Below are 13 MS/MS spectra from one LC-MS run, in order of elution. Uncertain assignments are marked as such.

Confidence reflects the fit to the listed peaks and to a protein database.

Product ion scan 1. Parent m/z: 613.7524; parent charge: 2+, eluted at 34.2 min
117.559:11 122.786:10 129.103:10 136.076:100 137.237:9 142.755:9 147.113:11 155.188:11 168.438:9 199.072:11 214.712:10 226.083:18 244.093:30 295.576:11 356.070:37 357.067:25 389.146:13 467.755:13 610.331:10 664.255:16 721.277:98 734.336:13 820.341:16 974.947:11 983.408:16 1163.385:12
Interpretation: ENYVGPNC[Methylthio]ER
ID confidence: fairly confident
Marked peaks: 664.255 (y5), 721.277 (y6), 820.341 (y7), 983.408 (y8), 244.093 (b2), 226.083 (b2-H2O), 389.146 (b3-H2O), 136.076 (Imm-Y)

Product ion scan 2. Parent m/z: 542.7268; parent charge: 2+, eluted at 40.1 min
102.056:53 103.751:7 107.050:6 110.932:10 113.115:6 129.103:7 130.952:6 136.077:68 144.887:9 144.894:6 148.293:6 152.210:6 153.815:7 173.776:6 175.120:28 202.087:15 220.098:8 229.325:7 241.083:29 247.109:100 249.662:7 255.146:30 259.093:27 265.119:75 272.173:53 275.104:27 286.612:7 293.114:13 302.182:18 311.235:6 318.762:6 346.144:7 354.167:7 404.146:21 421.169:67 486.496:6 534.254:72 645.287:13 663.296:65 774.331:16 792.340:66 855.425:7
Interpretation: EYEELC[Methylthio]PR
ID confidence: confident
Marked peaks: 175.120 (y1), 272.173 (y2), 421.169 (y3), 534.254 (y4), 663.296 (y5), 792.340 (y6), 293.114 (b2), 255.146 (y2-NH3), 645.287 (y5-H2O), 774.331 (y6-H2O), 275.104 (b2-H2O), 404.146 (b3-H2O), 102.056 (a1), 265.119 (a2), 241.083 (internal-EE-H2O), 259.093 (internal-EE), 136.077 (Imm-Y)

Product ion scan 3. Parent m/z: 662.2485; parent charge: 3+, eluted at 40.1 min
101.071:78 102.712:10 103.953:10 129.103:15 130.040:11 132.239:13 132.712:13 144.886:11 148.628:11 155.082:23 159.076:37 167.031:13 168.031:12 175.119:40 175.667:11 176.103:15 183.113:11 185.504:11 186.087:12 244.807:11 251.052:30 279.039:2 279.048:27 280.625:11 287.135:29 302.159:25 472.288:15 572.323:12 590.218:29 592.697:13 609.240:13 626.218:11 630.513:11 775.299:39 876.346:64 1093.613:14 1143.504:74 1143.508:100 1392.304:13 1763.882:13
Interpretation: TGQC[Methylthio]EC[Methylthio]QPGITGQHC[Methylthio]ER
ID confidence: fairly confident
Marked peaks: 175.119 (y1), 590.218 (y4), 775.299 (y6), 876.346 (y7), 1143.504 (y10), 159.076 (b2), 287.135 (b3), 101.071 (Imm-Q)

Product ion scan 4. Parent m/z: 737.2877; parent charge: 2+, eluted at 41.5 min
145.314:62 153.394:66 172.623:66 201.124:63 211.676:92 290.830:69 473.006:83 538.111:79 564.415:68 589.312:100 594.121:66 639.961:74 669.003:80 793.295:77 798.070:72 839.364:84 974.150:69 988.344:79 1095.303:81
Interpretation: EVEQC[Methylthio]TC[Methylthio]PPGYR
ID confidence: fairly confident
Marked peaks: 589.312 (y5), 839.364 (y7), 988.344 (y8), 201.124 (a2)

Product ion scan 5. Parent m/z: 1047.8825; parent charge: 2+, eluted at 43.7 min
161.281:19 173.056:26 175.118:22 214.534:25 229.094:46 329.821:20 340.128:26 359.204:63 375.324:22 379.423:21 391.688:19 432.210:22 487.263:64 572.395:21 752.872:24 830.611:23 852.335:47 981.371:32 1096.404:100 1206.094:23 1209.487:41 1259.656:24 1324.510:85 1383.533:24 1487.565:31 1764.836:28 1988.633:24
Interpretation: GDGQTC[Methylthio]YDIDEC[Methylthio]SEQPSR
ID confidence: confident
Marked peaks: 175.118 (y1), 359.204 (y3), 487.263 (y4), 852.335 (y7), 981.371 (y8), 1096.404 (y9), 1209.487 (y10), 1324.510 (y11), 1487.565 (y12), 173.056 (b2), 340.128 (b4-H2O)

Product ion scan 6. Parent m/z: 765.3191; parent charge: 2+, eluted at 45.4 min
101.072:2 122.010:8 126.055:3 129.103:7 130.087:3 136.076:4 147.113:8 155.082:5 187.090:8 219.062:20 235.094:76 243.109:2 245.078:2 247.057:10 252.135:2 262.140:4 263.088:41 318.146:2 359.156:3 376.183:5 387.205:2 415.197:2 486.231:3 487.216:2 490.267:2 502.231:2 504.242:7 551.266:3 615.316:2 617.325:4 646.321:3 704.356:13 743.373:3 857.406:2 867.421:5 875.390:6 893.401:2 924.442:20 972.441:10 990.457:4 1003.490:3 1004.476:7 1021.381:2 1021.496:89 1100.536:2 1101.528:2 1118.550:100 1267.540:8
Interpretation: C[Methylthio]IC[Methylthio]PPGYSLQNDK
ID confidence: confident
Marked peaks: 147.113 (y1), 262.140 (y2), 376.183 (y3), 504.242 (y4), 617.325 (y5), 704.356 (y6), 867.421 (y7), 924.442 (y8), 1021.496 (y9), 1118.550 (y10), 1267.540 (y11), 263.088 (b2), 129.103 (y1-H2O), 130.087 (y1-NH3), 359.156 (y3-NH3), 486.231 (y4-H2O), 487.216 (y4-NH3), 1003.490 (y9-H2O), 1004.476 (y9-NH3), 1100.536 (y10-H2O), 1101.528 (y10-NH3), 551.266 (y10-NH3++), 245.078 (b2-H2O), 122.010 (a1), 235.094 (a2), 155.082 (internal-PG), 219.062 (internal-C[Methylthio]P-CO), 243.109 (internal-QN), 247.057 (internal-C[Methylthio]P), 252.135 (internal-PPG), 318.146 (internal-PGY), 415.197 (internal-PPGY), 502.231 (internal-PPGYS), 615.316 (internal-PPGYSL), 646.321 (internal-PGYSLQ), 101.072 (Imm-Q), 136.076 (Imm-Y)

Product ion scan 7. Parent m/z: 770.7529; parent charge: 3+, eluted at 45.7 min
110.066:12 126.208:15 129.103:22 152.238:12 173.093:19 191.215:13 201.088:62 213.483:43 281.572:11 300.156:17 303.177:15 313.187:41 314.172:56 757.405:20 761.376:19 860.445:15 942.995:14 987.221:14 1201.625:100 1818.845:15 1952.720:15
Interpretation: AELLVAEAPSKPIMVTVEEQR
ID confidence: fairly confident
Marked peaks: 303.177 (y2), 761.376 (y6), 860.445 (y7), 1201.625 (y10), 757.405 (y13++), 201.088 (b2), 314.172 (b3), 173.093 (a2), 300.156 (internal-VAE), 313.187 (internal-PSK)

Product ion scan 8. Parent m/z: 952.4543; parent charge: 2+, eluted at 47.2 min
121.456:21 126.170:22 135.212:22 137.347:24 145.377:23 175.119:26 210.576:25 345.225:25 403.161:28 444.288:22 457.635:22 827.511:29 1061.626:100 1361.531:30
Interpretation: [Gln->pyro-Glu]-QGFSYQC[Methylthio]PHGQVVVAVR
ID confidence: fairly confident
Marked peaks: 175.119 (y1), 345.225 (y3), 444.288 (y4), 827.511 (y8), 1061.626 (y10), 403.161 (b4), 1361.531 (b12)

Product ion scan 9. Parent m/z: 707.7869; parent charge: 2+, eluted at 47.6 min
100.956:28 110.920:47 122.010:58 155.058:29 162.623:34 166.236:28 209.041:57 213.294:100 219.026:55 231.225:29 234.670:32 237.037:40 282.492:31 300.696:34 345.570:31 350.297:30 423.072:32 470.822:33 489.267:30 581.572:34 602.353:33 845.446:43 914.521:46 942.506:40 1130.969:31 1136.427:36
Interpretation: C[Methylthio]SC[Methylthio]SPGWIGDGIK
ID confidence: fairly confident
Marked peaks: 489.267 (y5), 602.353 (y6), 845.446 (y8), 942.506 (y9), 237.037 (b2), 219.026 (b2-H2O), 122.010 (a1), 209.041 (a2)

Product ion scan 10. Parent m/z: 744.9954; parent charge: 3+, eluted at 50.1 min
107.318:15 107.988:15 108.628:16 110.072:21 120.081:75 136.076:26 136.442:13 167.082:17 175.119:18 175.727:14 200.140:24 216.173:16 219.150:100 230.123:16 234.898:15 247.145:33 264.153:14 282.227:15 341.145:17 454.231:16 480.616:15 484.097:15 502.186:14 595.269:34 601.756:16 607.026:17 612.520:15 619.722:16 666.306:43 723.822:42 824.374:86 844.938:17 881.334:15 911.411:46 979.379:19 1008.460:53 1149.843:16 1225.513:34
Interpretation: VFC[Methylthio]VSSHGTFNPSSAAC[Methylthio]LASR
ID confidence: fairly confident
Marked peaks: 175.119 (y1), 595.269 (y5), 666.306 (y6), 824.374 (y8), 911.411 (y9), 1008.460 (y10), 247.145 (b2), 1225.513 (b11), 219.150 (a2), 110.072 (Imm-H), 120.081 (Imm-F)

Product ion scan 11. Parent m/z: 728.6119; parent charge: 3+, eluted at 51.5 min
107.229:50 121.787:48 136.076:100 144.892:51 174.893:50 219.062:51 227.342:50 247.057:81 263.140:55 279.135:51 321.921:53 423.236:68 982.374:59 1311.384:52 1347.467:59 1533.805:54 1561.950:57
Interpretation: C[Methylthio]PIGYSGLSC[Methylthio]ESC[Methylthio]DAHFTR
ID confidence: tentative
Marked peaks: 423.236 (y3), 982.374 (y8), 1347.467 (y11), 247.057 (b2), 219.062 (a2), 136.076 (Imm-Y)

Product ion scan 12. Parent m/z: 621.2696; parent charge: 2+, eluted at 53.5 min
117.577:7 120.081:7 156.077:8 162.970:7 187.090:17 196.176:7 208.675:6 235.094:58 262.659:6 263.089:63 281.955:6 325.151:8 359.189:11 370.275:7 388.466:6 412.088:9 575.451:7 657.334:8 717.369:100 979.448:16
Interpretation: C[Methylthio]LC[Methylthio]LPGFSGPR
ID confidence: fairly confident
Marked peaks: 717.369 (y7), 359.189 (y7++), 979.448 (y9), 263.089 (b2), 412.088 (b3), 235.094 (a2), 120.081 (Imm-F)

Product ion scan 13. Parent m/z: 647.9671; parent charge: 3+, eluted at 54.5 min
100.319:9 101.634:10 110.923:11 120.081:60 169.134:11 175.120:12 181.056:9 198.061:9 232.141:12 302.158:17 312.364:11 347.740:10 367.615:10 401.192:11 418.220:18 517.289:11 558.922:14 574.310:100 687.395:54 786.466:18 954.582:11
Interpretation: GTNEC[Methylthio]DIETFVLGVWGR
ID confidence: fairly confident
Marked peaks: 175.120 (y1), 232.141 (y2), 418.220 (y3), 517.289 (y4), 574.310 (y5), 687.395 (y6), 786.466 (y7), 401.192 (y3-NH3), 120.081 (Imm-F)

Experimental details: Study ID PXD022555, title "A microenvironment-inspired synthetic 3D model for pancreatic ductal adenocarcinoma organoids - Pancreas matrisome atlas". Species sampled: Mus musculus. Atlas of the normal mouse pancreas matrisome, built to inform a synthetic 3D matrix for pancreatic ductal adenocarcinoma organoids. Extracellular matrix proteins from normal pancreata of 10 C57BL/6 mice were profiled by label-free LC-MS/MS. Sample details: strain: C57BL/6; material: pancreas; health: normal; extract: extracellular matrix proteins. The sample was digested using trypsin. Instrument of acquisition: Q Exactive HF-X.